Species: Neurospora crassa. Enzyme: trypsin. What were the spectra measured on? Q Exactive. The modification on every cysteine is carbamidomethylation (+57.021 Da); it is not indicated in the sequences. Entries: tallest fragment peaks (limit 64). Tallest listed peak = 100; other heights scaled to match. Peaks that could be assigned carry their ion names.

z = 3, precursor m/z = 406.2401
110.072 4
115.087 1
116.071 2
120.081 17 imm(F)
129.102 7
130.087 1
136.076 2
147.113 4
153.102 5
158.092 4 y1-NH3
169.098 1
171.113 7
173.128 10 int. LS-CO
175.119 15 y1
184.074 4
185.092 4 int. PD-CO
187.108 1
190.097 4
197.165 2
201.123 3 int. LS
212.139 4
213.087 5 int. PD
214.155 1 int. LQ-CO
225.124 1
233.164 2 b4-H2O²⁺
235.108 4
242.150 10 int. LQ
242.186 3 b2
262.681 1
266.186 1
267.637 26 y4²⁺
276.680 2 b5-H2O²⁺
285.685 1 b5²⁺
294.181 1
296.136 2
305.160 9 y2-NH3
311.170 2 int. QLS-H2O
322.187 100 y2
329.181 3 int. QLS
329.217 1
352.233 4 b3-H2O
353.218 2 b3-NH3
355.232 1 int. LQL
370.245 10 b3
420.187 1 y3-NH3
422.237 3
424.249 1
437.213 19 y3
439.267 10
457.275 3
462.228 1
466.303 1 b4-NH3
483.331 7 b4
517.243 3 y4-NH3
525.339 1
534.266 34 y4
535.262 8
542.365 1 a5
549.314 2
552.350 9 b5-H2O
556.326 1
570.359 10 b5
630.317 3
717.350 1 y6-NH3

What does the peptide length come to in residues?
Peptide length = 10 residues.

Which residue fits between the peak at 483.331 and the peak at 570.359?
Observed 87.028, residue mass 87.032, matched to serine (S).

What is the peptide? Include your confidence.
KLQLSLPDFR
Estimated confidence: high

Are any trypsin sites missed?
1; cleavage was missed after K1.